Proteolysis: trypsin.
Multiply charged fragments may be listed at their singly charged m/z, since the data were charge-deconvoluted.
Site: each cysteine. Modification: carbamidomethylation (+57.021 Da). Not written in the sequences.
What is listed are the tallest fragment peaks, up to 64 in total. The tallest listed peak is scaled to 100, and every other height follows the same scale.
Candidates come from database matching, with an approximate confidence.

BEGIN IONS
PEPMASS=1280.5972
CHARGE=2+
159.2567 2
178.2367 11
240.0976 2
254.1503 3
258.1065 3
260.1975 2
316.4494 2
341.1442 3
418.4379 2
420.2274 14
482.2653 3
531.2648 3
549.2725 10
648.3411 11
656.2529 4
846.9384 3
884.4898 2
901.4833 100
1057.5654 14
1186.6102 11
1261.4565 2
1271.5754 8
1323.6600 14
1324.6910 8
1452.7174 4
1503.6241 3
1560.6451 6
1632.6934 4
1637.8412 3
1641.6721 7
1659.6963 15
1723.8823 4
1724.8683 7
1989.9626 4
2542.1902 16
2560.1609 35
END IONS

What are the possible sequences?
EQTEGEYSALEHEGVPGVVECLK
Conf.: firm, 99%

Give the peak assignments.
901.4833 is y8, 1659.6963 is b15, 1323.6600 is y12, 420.2274 is y3, 1057.5654 is y10, 1186.6102 is y11, 648.3411 is y5, 549.2725 is y4, 1271.5754 is p-H2O²⁺, 1641.6721 is b15-H2O, 1560.6451 is b14, 1723.8823 is y16, 656.2529 is b6-H2O, 1452.7174 is y13, 254.1503 is internal GVP, 531.2648 is y4-H2O, 341.1442 is b3-H2O, 258.1065 is b2, 1503.6241 is b13, 260.1975 is y2, 240.0976 is b2-H2O

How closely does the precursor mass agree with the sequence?
Calc. m/z 1280.5972, error 0.0 ppm.

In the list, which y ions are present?
y2, y3, y4, y5, y8, y10, y11, y12, y13 and y16.

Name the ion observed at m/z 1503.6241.
At m/z 1503.6241: b13, corresponding to the first 13 residues (EQTEGEYSALEHE), charge 1+.